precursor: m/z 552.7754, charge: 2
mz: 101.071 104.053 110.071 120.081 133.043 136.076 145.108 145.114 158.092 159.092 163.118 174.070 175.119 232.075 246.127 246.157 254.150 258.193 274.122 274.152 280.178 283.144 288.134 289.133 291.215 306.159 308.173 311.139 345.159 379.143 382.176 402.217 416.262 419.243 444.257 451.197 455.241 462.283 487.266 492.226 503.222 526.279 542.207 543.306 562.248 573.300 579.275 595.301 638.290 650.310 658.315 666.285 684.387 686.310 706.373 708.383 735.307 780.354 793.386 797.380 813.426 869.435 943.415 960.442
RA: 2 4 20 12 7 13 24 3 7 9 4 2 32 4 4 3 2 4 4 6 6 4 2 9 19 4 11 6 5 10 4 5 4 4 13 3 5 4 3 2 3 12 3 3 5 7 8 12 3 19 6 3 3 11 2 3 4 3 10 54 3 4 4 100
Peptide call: [iTRAQ4plex]-YFAC[Carbamidomethyl]LMR
How sure: 0.99
Mods: an iTRAQ 4-plex tag on the N-terminus and carbamidomethylation on C4 | Chemical formula: C47[13C]3H77N12[15N]O11S2 | Mass error: -1.4 ppm | Share of listed intensity explained: 48% | Backbone bonds with an ion: 6 of 6 | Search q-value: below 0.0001 | Protein match: NADH dehydrogenase [ubiquinone] 1 beta subcomplex subunit 9 (Ndufb9, Q9CQJ8) | Residues: 39-45 | Residues whose order the peaks leave open: none
Peak annotations: 797.38 = y6+ | 175.12 = y1+ | 145.11 = intact tag | 650.31 = y5+ | 136.08 = Y immonium | 526.28 = b3+ | 120.08 = F immonium | 308.17 = b1+ | 686.31 = b4+ | 379.14 = int FAC[Carbamidomethyl] | 289.13 = y2-NH3+ | 579.28 = y4+ | 158.09 = y1-NH3+ | 133.04 = C(cam) immonium | 280.18 = a1+ | 658.32 = a4+ | 345.16 = int AC[Carbamidomethyl]L | 402.22 = y3-NH3+ | 562.25 = y4-NH3+ | 455.24 = b2+ | 419.24 = y3+ | 104.05 = M immonium | 306.16 = y2+ | 780.35 = y6-NH3+ | 492.23 = int FAC[Carbamidomethyl]L

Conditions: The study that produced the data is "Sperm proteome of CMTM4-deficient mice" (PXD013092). The sample derives from Mus musculus. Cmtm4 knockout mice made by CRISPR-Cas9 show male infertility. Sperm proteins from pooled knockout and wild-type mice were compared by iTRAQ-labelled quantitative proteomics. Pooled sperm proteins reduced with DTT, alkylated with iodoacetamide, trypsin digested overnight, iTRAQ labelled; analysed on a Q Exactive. Sample details: material: sperm; itraq mix: Cmtm4 knockout and wild type. The sample was digested using trypsin. MS instrument: Q Exactive.